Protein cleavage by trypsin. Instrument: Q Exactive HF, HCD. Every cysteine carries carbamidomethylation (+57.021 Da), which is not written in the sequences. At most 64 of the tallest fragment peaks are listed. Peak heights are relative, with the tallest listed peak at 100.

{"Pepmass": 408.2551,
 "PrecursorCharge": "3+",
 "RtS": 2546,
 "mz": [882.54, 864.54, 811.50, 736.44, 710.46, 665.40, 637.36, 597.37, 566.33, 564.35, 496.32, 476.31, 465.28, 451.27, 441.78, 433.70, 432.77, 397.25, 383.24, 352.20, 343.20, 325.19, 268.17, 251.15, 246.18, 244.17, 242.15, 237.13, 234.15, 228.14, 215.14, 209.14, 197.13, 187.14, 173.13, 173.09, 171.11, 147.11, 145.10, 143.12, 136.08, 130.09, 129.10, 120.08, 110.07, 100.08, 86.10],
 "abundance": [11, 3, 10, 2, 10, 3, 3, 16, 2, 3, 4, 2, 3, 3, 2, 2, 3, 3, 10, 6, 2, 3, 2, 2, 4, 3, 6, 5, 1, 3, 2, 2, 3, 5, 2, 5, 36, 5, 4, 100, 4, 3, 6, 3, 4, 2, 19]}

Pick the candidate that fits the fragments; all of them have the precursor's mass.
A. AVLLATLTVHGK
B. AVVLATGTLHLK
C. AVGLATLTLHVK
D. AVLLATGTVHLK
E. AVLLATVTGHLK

The answer is C.

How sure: 0.99
Assigned peaks:
m/z 86.10: Imm-L/I
m/z 110.07: Imm-H
m/z 129.10: y1-18
m/z 130.09: y1-17
m/z 143.12: a2
m/z 145.10: AT-28 internal
m/z 147.11: y1
m/z 171.11: b2
m/z 173.09: AT internal
m/z 187.14: TL-28 internal
m/z 197.13: TL-18 internal
m/z 209.14: HV-28 internal
m/z 215.14: TL internal
m/z 228.14: b3
m/z 237.13: HV internal
m/z 242.15: GLA internal
m/z 246.18: y2
m/z 251.15: LH internal
m/z 343.20: GLAT internal
m/z 352.20: TLH internal
m/z 383.24: y3
m/z 397.25: y7-18^2
m/z 432.77: y8-18^2
m/z 441.78: y8^2
m/z 451.27: TLHV internal
m/z 465.28: LTLH internal
m/z 496.32: y4
m/z 597.37: y5
m/z 710.46: y6
m/z 811.50: y7
m/z 864.54: y8-18
m/z 882.54: y8